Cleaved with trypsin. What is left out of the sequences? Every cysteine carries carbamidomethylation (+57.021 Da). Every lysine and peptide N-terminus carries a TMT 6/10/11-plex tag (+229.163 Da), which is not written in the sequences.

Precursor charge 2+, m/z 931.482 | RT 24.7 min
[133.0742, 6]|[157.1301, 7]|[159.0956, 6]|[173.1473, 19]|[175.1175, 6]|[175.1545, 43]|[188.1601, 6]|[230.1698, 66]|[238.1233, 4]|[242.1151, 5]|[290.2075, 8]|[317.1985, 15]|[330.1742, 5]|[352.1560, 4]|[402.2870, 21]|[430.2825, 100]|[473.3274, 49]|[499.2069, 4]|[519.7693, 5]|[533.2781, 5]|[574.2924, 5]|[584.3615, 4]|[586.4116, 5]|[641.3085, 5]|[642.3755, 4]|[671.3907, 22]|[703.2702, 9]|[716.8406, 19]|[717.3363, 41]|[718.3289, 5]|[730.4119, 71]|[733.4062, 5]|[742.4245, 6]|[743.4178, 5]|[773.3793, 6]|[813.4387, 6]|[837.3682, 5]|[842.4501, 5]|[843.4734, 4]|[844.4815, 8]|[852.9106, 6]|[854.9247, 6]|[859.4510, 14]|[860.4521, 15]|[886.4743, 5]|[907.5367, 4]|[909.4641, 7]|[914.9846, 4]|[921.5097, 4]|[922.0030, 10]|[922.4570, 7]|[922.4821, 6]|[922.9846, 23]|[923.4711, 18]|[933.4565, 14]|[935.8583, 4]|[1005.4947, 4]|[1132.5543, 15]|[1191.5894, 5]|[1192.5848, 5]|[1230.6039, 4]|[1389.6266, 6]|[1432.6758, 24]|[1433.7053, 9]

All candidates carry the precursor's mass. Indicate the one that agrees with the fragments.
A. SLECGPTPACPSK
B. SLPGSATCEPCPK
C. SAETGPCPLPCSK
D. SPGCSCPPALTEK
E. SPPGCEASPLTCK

Chosen: B (SLPGSATCEPCPK).

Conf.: 0.99
Fragment ions: intact tag at 230.1698, int PGS at 242.1151, b1 at 317.1985, a2 at 402.2870, b2 at 430.2825, y2 at 473.3274, b4 at 584.3615, b5 at 671.3907, y11++ at 716.8406, y4 at 730.4119, b6 at 742.4245, y12++ at 773.3793, b7 at 843.4734, y5 at 859.4510, y5 iso1 at 860.4521, p-H2O++ at 922.4821, b9 at 1132.5543, b11 at 1389.6266, y11 at 1432.6758